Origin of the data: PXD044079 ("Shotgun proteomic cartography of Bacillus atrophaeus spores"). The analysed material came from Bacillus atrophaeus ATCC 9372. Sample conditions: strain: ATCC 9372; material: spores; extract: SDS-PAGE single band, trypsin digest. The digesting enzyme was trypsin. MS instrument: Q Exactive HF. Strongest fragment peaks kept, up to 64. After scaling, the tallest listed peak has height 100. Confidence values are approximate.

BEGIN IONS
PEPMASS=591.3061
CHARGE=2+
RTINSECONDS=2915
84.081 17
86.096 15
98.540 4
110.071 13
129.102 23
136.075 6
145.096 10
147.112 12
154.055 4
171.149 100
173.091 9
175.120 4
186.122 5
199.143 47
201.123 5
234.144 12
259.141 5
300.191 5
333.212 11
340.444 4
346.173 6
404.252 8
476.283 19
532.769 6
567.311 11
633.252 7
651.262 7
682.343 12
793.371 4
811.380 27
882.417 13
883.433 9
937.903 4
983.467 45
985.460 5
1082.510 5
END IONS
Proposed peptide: VVTAEDYAVSK
Posterior probability: 0.99
PTMs: none
Calculated mass: 1180.5976 Da
Precursor mass error: +0.1 ppm
Bonds covered: 9 of 10
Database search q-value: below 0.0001
Protein's organism: Bacillus atrophaeus
Precursor neutral mass: 1180.598 Da
Assignments:
* 147.112 = y1
* 234.144 = y2
* 333.212 = y3
* 404.252 = y4
* 567.311 = y5
* 682.343 = y6
* 811.380 = y7
* 882.417 = y8
* 983.467 = y9
* 199.143 = b2
* 300.191 = b3
* 129.102 = y1-H2O
* 793.371 = y7-H2O
* 532.769 = y10-H2O^2+
* 171.149 = a2
* 145.096 = internal TA-CO
* 173.091 = internal TA
* 201.123 = internal VT
* 84.081 = imm. K-NH3
* 136.075 = imm. Y